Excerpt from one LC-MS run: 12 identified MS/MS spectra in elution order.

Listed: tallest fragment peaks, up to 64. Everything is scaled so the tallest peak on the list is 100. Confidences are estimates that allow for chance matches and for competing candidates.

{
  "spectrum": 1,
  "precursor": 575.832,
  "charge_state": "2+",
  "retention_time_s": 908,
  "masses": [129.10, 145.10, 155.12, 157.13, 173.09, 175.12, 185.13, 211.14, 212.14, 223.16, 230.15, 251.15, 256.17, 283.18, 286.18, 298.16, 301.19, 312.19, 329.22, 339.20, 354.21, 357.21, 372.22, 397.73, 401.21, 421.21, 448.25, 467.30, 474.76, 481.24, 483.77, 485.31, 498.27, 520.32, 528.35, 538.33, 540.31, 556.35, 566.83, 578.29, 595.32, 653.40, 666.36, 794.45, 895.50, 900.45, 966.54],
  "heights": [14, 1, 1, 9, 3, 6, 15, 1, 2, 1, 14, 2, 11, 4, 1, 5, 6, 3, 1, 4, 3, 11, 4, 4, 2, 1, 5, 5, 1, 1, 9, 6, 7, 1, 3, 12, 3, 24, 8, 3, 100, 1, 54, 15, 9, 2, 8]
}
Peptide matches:
  ALATKAPPPER (confidence 0.99)
Ion assignments:
y5 595.32
y6 666.36
b6 556.35
b2 185.13
y7 794.45
internal-TK 230.15
b6-18 538.33
b3 256.17
b4 357.21
y8 895.50
a2 157.13
y9^2 483.77
parent-18^2 566.83
y9 966.54
y4 498.27
y1 175.12
b5 485.31
internal-ATK 301.19
y8^2 448.25
b5-18 467.30
y5^2 298.16
b4-18 339.20
internal-ATK-18 283.18
internal-ATKA 372.22
y7^2 397.73
y10^2 540.31
y5-17 578.29
a6 528.35
internal-AT 173.09
y3 401.21
internal-TK-18 212.14
y9-18^2 474.76
a4 329.22
internal-PPPE 421.21
y4-17 481.24
b7 653.40
internal-LAT 286.18
internal-AT-28 145.10

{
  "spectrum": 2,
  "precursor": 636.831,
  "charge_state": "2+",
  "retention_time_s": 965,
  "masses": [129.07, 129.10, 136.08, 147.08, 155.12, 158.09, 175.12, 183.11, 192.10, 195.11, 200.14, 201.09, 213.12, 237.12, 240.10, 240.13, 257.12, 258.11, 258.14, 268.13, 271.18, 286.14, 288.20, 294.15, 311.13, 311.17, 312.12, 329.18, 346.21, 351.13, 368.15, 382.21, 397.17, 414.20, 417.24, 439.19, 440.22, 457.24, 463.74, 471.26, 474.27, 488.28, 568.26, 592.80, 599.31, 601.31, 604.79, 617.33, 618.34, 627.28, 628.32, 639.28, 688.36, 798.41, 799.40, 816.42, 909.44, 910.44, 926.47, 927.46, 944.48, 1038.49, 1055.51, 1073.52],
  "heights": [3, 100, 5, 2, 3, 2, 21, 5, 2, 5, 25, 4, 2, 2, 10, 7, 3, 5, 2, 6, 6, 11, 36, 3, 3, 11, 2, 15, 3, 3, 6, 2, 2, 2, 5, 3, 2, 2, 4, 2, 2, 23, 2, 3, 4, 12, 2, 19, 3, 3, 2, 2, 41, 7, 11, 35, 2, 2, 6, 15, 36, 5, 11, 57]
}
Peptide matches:
  AKEQQAEAELR (confidence 0.99)
Ion assignments:
y9 1073.52
y6 688.36
y2 288.20
y8 944.48
y7 816.42
b2 200.14
y4 488.28
y1 175.12
y5 617.33
y8-17 927.46
b3 329.18
y10^2 601.31
y7-17 799.40
b3-18 311.17
y9-18 1055.51
internal-EQ-18 240.10
internal-KE-18 240.13
y7-18 798.41
y8-18 926.47
y2-17 271.18
b2-17 183.11
y3 417.24
internal-EQ 258.11
internal-AE 201.09
y8-18^2 463.74
y5-18 599.31
internal-QQ 257.12
y10-17^2 592.80
y1-17 158.09
parent-17^2 628.32
internal-KE 258.14
b4 457.24

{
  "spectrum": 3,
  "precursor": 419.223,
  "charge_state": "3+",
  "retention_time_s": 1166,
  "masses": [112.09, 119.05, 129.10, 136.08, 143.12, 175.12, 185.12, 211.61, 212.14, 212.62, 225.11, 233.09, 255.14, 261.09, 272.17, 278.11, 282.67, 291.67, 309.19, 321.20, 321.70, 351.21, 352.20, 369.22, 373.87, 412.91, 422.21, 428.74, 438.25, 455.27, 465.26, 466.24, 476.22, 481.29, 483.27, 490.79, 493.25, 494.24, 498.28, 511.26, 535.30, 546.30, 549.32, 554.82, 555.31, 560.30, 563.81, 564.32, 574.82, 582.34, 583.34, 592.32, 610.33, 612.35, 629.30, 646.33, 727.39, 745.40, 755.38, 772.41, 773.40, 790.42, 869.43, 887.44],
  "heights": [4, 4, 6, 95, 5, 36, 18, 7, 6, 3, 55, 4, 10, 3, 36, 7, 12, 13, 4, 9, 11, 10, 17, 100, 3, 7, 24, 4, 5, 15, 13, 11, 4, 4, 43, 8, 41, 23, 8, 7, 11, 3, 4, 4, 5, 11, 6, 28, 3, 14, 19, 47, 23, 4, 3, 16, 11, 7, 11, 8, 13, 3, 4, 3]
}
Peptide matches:
  EGPRAVYNPPR (confidence 0.99)
Ion assignments:
y3 369.22
immonium Y 136.08
b6-18 592.32
y4 483.27
b5-18 493.25
y2 272.17
y1 175.12
b4-18 422.21
b6 610.33
b5-17 494.24
y3^2 185.12
y3-17 352.20
y5 646.33
a6 582.34
y4-18 465.26
b7 773.40
b7-18 755.38
y4-17 466.24
y9^2 535.30
y2-17 255.14
y3-18 351.21
internal-YN 278.11
b5 511.26
y6 745.40
b4-18^2 211.61
y10^2 563.81
immonium R-17 112.09
b8-18 869.43
b8 887.44
y5-17 629.30

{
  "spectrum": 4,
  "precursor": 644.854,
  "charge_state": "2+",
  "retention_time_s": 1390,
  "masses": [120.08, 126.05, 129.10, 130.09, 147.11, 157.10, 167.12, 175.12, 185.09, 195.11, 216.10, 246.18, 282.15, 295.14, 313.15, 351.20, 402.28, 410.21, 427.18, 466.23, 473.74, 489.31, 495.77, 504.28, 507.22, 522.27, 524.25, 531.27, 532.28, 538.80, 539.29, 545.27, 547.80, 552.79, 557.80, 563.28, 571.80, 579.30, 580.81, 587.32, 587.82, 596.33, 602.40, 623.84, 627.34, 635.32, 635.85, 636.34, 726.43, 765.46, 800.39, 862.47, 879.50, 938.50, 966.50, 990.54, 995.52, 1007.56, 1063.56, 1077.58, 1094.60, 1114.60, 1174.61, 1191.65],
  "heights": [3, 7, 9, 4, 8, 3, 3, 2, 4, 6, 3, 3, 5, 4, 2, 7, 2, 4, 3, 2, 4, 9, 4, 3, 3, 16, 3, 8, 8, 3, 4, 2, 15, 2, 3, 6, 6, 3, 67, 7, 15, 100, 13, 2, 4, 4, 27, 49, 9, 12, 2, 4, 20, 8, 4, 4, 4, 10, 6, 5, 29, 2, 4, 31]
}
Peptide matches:
  PPSQNYLSRVK (confidence 0.99)
Ion assignments:
y10^2 596.33
parent-17^2 636.34
y10 1191.65
y9 1094.60
parent-18^2 635.85
y7 879.50
b9^2 522.27
y10-17^2 587.82
y9^2 547.80
y5 602.40
y6 765.46
y8 1007.56
y1-18 129.10
y4 489.31
y1 147.11
y10-18^2 587.32
b2 195.11
b10^2 571.80
b10-17^2 563.28
b3 282.15
y9-17 1077.58
y1-17 130.09
y8-17^2 495.77
b4 410.21
y7-17 862.47
internal-PS 185.09
internal-PSQ-18 295.14
y9-17^2 539.29
y8-17 990.54
y8^2 504.28
y9-18^2 538.80
internal-SQ 216.10
y2 246.18
b5-17 507.22
a2 167.12
internal-PS-28 157.10
b5 524.25
internal-PSQ 313.15
y3 402.28
b7 800.39

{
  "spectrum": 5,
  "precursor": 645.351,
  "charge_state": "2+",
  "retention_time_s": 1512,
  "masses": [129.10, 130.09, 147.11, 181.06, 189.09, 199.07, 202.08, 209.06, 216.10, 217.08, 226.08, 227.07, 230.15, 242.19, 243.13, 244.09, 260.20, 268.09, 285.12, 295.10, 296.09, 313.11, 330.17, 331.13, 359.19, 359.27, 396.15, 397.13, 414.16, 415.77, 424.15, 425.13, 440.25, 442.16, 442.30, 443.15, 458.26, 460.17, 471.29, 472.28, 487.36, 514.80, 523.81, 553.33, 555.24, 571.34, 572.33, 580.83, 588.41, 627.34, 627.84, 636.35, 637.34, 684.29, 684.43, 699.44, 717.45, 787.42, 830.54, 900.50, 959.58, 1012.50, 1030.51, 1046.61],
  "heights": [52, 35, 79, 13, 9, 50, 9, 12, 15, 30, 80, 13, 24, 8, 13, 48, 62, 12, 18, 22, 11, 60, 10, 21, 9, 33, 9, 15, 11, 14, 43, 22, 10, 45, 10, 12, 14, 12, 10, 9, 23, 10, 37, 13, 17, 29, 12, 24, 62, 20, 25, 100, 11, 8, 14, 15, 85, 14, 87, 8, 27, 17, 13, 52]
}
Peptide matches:
  ENSELETKVLK (confidence 0.99)
Ion assignments:
parent-18^2 636.35
y7 830.54
y6 717.45
b2-18 226.08
y1 147.11
y5 588.41
y2 260.20
b3-18 313.11
y1-18 129.10
y9 1046.61
internal-SE-18 199.07
b2 244.09
b4-18 442.16
y9^2 523.81
y1-17 130.09
y3 359.27
internal-SE 217.08
y8 959.58
internal-TK 230.15
y10^2 580.83
y4 487.36
b3 331.13
b9-18 1012.50
b5-18 555.24
a2 216.10
y6-18 699.44
internal-ETKV 458.26
y7^2 415.77
b9 1030.51
b2-17 227.07
internal-EL 243.13
b4-17 443.15
b4 460.17
internal-TKVL 442.30
y8-18^2 471.29
y9-18^2 514.80
internal-SEL 330.17
internal-SE-28 189.09
internal-ETK 359.19
internal-LETK 472.28
internal-NS 202.08
y2-18 242.19
b6-18 684.29

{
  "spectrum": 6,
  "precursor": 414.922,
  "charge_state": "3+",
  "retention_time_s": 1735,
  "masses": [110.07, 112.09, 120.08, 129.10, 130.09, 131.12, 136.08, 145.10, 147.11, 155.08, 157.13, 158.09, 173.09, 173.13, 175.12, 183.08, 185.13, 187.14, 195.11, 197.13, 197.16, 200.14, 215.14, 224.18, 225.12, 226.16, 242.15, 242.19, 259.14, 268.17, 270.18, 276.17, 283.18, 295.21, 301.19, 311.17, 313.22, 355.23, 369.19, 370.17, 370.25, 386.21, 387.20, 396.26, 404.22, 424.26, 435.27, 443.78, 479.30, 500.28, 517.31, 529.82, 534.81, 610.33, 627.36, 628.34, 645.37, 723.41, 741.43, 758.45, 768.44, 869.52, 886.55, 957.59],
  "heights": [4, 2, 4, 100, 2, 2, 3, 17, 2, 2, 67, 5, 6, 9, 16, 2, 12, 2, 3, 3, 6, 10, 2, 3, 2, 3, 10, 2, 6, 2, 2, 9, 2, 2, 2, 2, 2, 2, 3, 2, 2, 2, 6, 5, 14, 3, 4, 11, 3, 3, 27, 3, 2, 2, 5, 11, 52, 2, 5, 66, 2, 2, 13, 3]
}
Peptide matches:
  ALTAKLQLQTR (confidence 0.99)
Ion assignments:
a2 157.13
y6 758.45
y5 645.37
y4 517.31
internal-TA-28 145.10
y1 175.12
y3 404.22
y7 886.55
b2 185.13
y7^2 443.78
y5-17 628.34
internal-LQ 242.15
internal-AK 200.14
y2 276.17
y3-17 387.20
y2-17 259.14
internal-TA 173.09
y6-17 741.43
y1-17 158.09
y5-18 627.36
y7-17^2 435.27
internal-LT-18 197.13
y8^2 479.30
y4-17 500.28
y9^2 529.82
y8 957.59
internal-TA-18 155.08
internal-LT-28 187.14
immonium R-17 112.09
y3-18 386.21
y7-17 869.52
internal-LQL 355.23
internal-KL 242.19
internal-AKL 313.22
internal-LT 215.14
b3-18 268.17

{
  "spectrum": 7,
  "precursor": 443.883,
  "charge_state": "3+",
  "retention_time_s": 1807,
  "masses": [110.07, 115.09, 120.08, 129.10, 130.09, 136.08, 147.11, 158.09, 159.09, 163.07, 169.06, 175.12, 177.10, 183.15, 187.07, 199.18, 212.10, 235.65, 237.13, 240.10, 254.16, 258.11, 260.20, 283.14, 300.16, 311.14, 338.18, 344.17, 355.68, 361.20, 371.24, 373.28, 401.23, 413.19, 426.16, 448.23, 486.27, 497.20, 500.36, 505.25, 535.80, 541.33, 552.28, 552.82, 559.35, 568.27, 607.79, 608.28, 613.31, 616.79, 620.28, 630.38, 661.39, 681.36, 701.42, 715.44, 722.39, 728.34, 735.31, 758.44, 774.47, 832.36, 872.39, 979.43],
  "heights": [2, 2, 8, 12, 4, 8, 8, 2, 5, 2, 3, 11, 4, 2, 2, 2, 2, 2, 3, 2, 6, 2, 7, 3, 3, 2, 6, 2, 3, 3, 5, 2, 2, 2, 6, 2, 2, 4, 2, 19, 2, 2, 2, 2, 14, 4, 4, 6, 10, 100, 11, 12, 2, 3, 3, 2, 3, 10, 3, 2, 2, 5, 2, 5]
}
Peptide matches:
  PPRFPDDGSWR (confidence 0.99)
Ion assignments:
y10^2 616.79
y4 505.25
y1 175.12
y5 620.28
internal-PRFPD 613.31
internal-PRFPDD 728.34
immonium F 120.08
internal-PR 254.16
y10-17^2 608.28
immonium W 159.09
y7 832.36
y8 979.43
y10-18^2 607.79
y9^2 568.27
b2-18 177.10
b6^2 355.68
y6 735.31
y2 361.20
y3 448.23
y1-17 158.09
y2-17 344.17

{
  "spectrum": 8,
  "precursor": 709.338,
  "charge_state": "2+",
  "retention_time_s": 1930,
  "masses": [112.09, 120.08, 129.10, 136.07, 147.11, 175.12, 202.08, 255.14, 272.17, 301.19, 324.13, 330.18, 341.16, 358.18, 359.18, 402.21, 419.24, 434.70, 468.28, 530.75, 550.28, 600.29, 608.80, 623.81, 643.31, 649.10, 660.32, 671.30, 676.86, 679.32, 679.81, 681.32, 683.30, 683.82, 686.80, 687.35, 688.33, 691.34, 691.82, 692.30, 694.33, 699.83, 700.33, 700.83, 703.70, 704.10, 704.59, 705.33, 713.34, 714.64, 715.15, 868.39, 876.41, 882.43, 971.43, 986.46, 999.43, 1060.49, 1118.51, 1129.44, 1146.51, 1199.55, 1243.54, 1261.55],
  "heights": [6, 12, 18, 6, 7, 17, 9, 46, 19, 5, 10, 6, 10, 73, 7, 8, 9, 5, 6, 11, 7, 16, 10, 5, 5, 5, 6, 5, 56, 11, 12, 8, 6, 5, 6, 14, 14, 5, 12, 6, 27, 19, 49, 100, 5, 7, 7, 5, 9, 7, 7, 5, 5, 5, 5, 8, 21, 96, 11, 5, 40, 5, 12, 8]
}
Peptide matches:
  SNRPSYYMFPR (confidence 0.99)
Ion assignments:
parent-17^2 700.83
y8 1060.49
b3 358.18
parent-18^2 700.33
y2-17 255.14
b9 1146.51
b8 999.43
y2 272.17
y1 175.12
y9-17^2 600.29
immonium F 120.08
b10 1243.54
y8^2 530.75
a9 1118.51
y9^2 608.80
b3-17 341.16
y3 419.24
b2 202.08
y5 713.34
y3-17 402.21
y4 550.28
a3 330.18
immonium R-17 112.09
immonium Y 136.07
b7 868.39
b7^2 434.70
y6 876.41
b6 705.33
y9-17 1199.55

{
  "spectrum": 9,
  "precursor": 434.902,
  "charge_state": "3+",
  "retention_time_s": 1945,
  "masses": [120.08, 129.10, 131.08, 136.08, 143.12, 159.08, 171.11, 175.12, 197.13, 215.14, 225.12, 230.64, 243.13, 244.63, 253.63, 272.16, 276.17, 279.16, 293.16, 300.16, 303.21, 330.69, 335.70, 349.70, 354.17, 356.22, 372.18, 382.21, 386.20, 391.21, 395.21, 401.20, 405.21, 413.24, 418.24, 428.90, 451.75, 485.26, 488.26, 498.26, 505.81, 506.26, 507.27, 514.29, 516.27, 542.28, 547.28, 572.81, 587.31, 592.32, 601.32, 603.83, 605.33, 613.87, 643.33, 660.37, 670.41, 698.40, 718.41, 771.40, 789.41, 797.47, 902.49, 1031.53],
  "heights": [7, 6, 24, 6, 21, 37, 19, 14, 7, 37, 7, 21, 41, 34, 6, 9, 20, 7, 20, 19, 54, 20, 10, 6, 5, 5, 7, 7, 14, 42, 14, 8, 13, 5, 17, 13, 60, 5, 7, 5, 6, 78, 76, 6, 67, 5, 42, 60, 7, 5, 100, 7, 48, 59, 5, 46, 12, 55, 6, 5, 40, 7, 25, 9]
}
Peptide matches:
  TGLELEIEDKR (confidence 0.99)
Ion assignments:
y10^2 601.32
y8-18^2 507.27
y8^2 516.27
y7^2 451.75
y9^2 572.81
y2 303.21
y5 660.37
y4 547.28
internal-LE 243.13
y6 789.41
b2 159.08
internal-LE-28 215.14
y7 902.49
a2 131.08
internal-GL-28 143.12
y5^2 330.69
internal-GL 171.11
internal-GLE 300.16
y3 418.24
y1 175.12
y6-18^2 386.20
y6^2 395.21
parent-18^3 428.90
b3 272.16
y8 1031.53
b4 401.20
y9^3 382.21
internal-ELE 372.18
internal-LE-18 225.12
b5 514.29
internal-LELE 485.26
y6-18 771.40
y10-18^2 592.32
internal-GLEL 413.24
internal-ELE-18 354.17
b6 643.33
internal-LEL 356.22
Probable second peptide in the scan: SRFPPLVTETR/3 at m/z 434.91, with y2 276.17, b3 391.21, y3 405.21, b4 488.26, y4 506.26, y5 605.33, b6 698.40, y6 718.41, b7 797.47

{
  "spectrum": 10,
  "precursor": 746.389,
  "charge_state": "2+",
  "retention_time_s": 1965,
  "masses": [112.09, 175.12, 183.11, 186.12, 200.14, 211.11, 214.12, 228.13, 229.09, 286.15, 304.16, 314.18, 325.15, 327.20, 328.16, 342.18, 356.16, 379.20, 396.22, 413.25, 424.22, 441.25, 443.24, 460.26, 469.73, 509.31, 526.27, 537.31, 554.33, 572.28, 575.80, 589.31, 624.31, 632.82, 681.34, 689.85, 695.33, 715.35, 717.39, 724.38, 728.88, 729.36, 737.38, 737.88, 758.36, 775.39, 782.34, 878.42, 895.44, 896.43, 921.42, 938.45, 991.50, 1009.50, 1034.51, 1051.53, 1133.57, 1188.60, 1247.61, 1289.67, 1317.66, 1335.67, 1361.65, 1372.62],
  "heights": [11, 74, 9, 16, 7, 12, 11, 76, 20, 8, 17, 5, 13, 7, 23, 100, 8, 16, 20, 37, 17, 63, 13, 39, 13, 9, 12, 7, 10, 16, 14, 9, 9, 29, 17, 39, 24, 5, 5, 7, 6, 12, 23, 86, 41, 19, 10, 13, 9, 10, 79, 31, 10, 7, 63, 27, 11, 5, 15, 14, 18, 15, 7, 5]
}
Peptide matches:
  LNNVIYWERER (confidence 0.99)
Ion assignments:
b3 342.18
parent-17^2 737.88
y6-17 921.42
b2 228.13
y1 175.12
y7-17 1034.51
b4 441.25
y5-17 758.36
y3 460.26
y10^2 689.85
a4 413.25
y6 938.45
y9^2 632.82
y7 1051.53
parent-18^2 737.38
internal-NNV 328.16
internal-NN 229.09
y5 775.39
b10 1317.66
b4-17 424.22
y2 304.16
y10-17^2 681.34
y4-17 572.28
internal-NV-28 186.12
y9-17 1247.61
a10 1289.67
y8^2 575.80
y3-17 443.24
b3-17 325.15
y6^2 469.73
y7^2 526.27
b2-17 211.11
internal-NV 214.12
immonium R-17 112.09
y8-17 1133.57
b5 554.33
y9-17^2 624.31
y4 589.31
y2-18 286.15
b5-17 537.31
internal-NVI 327.20
y10-17 1361.65
a2 200.14
a3 314.18

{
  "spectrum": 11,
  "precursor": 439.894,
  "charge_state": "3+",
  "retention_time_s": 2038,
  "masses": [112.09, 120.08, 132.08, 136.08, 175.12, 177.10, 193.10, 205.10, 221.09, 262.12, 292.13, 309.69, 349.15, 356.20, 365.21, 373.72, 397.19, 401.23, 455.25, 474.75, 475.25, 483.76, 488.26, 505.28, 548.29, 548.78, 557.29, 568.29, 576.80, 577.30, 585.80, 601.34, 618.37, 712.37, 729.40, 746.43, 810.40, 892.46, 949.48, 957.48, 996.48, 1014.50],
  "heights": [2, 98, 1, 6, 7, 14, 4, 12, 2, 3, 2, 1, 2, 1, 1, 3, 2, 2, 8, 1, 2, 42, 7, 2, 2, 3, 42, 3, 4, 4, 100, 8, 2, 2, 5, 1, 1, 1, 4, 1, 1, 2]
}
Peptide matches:
  FGFGYQLSSRR (confidence 0.99)
Ion assignments:
y10^2 585.80
immonium F 120.08
y9^2 557.29
y8^2 483.76
a2 177.10
b2 205.10
y5-17 601.34
y7^2 455.25
y1 175.12
y4-17 488.26
immonium Y 136.08
y6-17 729.40
y10-17^2 577.30
internal-GY-28 193.10
y8-17 949.48
y10-18^2 576.80
y6^2 373.72
y9-17^2 548.78
internal-GFG 262.12
y4 505.28
y5 618.37
internal-GYQ 349.15
internal-GY 221.09
y9-18^2 548.29
internal-YQ 292.13
y8-17^2 475.25
immonium R-17 112.09
y3-17 401.23
y8-18^2 474.75
y6 746.43
y5^2 309.69
y6-17^2 365.21
y7-17 892.46

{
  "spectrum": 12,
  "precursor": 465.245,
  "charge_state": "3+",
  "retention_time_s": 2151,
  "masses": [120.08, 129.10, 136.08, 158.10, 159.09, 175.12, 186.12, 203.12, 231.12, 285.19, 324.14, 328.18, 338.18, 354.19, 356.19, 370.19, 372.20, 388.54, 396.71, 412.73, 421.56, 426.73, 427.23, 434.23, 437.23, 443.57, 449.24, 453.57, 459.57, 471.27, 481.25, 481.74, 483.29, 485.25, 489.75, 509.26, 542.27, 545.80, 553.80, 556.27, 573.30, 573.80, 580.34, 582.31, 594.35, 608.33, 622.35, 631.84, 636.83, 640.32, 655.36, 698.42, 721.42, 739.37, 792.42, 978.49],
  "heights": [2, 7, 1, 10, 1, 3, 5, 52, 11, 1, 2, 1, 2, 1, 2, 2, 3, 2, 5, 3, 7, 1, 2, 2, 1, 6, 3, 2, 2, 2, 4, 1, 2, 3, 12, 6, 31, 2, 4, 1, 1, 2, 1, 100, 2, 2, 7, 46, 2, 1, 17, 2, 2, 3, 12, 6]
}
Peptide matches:
  MVGKWHLGFYR (confidence 0.99)
Ion assignments:
y9^2 582.31
a2 203.12
y10^2 631.84
y4 542.27
y5 655.36
y6 792.42
y7^2 489.75
b2 231.12
y10^3 421.56
y7 978.49
internal-GKWH 509.26
internal-GK 186.12
y6^2 396.71
y8^2 553.80
y1 175.12
y3 485.25
internal-GKW 372.20
b6 739.37
b6^2 370.19
internal-WH 324.14
internal-VGKW 471.27
y9^3 388.54
parent-17^3 459.57
immonium F 120.08
y2 338.18
y5^2 328.18
immonium Y 136.08
b7^2 426.73
internal-VGK 285.19
immonium W 159.09

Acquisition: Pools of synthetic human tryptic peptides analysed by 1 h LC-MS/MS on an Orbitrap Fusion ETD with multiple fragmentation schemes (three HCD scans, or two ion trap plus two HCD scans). The sample: run type: standard. Peptide fragmentation: HCD. The sample consists of synthetic peptides.